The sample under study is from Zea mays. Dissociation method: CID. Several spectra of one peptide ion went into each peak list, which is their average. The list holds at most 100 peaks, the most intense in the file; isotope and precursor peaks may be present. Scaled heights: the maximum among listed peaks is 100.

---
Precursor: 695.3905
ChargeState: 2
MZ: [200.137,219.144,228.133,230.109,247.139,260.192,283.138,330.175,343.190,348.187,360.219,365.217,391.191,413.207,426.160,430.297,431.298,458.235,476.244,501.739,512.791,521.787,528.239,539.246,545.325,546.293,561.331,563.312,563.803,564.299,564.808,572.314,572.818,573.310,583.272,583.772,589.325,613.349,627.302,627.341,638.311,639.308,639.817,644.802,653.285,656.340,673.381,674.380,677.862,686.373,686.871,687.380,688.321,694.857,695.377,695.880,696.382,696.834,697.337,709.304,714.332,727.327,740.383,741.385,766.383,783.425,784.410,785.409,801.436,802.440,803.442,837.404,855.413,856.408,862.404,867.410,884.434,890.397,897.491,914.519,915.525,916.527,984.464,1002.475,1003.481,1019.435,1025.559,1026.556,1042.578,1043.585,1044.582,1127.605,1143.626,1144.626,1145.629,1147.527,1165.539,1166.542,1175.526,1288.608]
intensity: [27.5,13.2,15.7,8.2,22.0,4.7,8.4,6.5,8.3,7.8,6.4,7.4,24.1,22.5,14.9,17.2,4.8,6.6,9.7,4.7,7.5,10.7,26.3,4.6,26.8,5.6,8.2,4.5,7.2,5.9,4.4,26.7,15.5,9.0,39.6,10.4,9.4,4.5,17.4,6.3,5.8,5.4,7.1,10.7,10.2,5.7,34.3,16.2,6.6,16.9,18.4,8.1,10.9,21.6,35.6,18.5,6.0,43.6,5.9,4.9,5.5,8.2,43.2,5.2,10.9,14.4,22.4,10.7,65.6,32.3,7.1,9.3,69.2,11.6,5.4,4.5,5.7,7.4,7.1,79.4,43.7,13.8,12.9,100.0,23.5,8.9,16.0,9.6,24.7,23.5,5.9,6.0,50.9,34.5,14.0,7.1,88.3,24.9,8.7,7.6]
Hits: {"FVTQLQQDGLLK": "99%"}
Elemental formula: C63H104N16O19 | Theoretical neutral mass: 1388.7664 Da | Intensity explained: 50%
Fragment ions:
260.192: y2
430.297: y4
545.325: y5
673.381: y6
801.436: y7
914.519: y8
1042.578: y9
521.787: y9++
1143.626: y10
572.314: y10++
247.139: b2
348.187: b3
476.244: b4
589.325: b5
783.425: y7-H2O
784.410: y7-NH3
897.491: y8-NH3
1025.559: y9-NH3
512.791: y9-H2O++
563.312: y10-H2O++
563.803: y10-NH3++
330.175: b3-H2O
458.235: b4-H2O
219.144: a2
561.331: a5
686.373: p-H2O++
686.871: p-NH3++
695.377: p++
230.109: TQ internal
343.190: TQL internal
431.298: y4 isotope
564.299: y10-NH3++ isotope
564.808: y10-NH3++ 2nd isotope
572.818: y10++ isotope
573.310: y10++ 2nd isotope
674.380: y6 isotope
687.380: p-NH3++ isotope
695.880: p++ isotope
696.382: p++ 2nd isotope
785.409: y7-NH3 isotope
802.440: y7 isotope
803.442: y7 2nd isotope
915.525: y8 isotope
916.527: y8 2nd isotope
1026.556: y9-NH3 isotope
1043.585: y9 isotope
1044.582: y9 2nd isotope
1144.626: y10 isotope
1145.629: y10 2nd isotope